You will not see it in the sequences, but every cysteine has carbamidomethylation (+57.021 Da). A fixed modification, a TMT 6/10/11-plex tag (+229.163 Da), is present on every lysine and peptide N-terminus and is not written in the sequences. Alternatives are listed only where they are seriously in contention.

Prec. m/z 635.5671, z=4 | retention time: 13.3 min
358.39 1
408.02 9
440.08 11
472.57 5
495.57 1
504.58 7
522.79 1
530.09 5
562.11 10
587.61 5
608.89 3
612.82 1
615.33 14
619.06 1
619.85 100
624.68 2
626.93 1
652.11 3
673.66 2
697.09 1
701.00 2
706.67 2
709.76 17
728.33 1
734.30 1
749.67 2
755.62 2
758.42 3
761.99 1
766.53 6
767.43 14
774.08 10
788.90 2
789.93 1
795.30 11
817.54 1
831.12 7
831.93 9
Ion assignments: 440.08 [y7²⁺] | 504.58 [y8²⁺] | 562.11 [y9²⁺] | 587.61 [b6²⁺] | 652.11 [b7²⁺] | 709.76 [b8²⁺]
Call: QKNTNEEDDEVREAM(ox)TR - 99%
Calculated monoisotopic mass: 2538.2386 Da; Explained intensity: 19%; Bond coverage: 5 of 16; Protein: Double-strand break repair protein MRE11 (MRE11, P49959); Location: 509-525; Order not fixed by the main ion series: Q1-E6, V11-R17

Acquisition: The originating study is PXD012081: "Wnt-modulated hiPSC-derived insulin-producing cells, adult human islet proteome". The sample was prepared from Homo sapiens. The sample: run type: fraction series; material: hiPSC-derived pancreatic endocrine cells and adult pancreatic islets (mixed in TMT pool); extract: basic pH reversed-phase peptide fraction. Proteins were subjected to digestion with trypsin. Note that the data were acquired on Orbitrap Fusion with CID fragmentation. Low-resolution MS/MS; allow 0.5 m/z on fragment masses.